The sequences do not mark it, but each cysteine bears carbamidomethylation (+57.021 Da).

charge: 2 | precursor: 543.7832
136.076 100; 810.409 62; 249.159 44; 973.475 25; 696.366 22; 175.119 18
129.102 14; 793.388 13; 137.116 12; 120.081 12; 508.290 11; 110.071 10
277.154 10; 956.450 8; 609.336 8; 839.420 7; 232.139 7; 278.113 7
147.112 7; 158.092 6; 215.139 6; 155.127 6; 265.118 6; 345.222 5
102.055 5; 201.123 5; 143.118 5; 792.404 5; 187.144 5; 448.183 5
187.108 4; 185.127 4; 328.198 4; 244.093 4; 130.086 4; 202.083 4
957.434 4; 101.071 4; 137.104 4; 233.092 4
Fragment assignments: 136.08 (Imm-Y) | 810.41 (y(7)) | 249.16 (a(2)) | 973.48 (y(8)) | 696.37 (y(6)) | 175.12 (y(1)) | 793.39 (y(7)-NH3) | 508.29 (y(4)) | 277.15 (b(2)) | 956.45 (y(8)-NH3) | 609.34 (y(5)) | 232.14 (y(2)) | 278.11 (int(YN)) | 158.09 (y(1)-NH3) | 265.12 (int(TY)) | 345.22 (y(3)) | 792.40 (y(7)-H2O) | 328.20 (y(3)-NH3) | 202.08 (int(NS))
Proposed peptides:
  IYNSTYLGR | near certain, 99%
Modifications: none | Molecular formula: C49H75N13O15 | Intensity explained: 73% | Bond coverage: 8 of 8 | Precursor neutral mass: 1085.552 Da | Order taken from the database: none

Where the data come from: The material is from Homo sapiens. Digestion enzyme: trypsin. Fragmentation used: HCD.